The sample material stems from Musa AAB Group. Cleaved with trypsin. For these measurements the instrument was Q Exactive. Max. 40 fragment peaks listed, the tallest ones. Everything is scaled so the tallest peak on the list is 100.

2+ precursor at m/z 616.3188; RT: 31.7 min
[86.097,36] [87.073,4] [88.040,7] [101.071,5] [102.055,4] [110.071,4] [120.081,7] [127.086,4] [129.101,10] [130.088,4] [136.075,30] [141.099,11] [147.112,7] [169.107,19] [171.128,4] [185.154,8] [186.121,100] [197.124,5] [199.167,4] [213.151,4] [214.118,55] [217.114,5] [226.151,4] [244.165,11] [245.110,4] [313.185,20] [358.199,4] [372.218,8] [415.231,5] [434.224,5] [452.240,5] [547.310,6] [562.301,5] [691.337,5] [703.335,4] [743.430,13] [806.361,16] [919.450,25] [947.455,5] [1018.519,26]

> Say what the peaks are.
147.112 [y1 +K], 244.165 [y2 +P], 415.231 [y4 +GN], 562.301 [y5 +F], 691.337 [y6 +E], 806.361 [y7 +D], 919.450 [y8 +L], 1018.519 [y9 +V], 214.118 [b2 +NV], 313.185 [b3 +V], 129.101 [y1-H2O], 130.088 [y1-NH3], 186.121 [a2], 86.097 [imm. L/I], 88.040 [imm. D], 102.055 [imm. E], 120.081 [imm. F]

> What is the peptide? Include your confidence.
NVVLDEFGNPK
Assignment confidence: confident

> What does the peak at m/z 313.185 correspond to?
The ion at m/z 313.185 is b3, corresponding to the first 3 residues (NVV), charge 1+.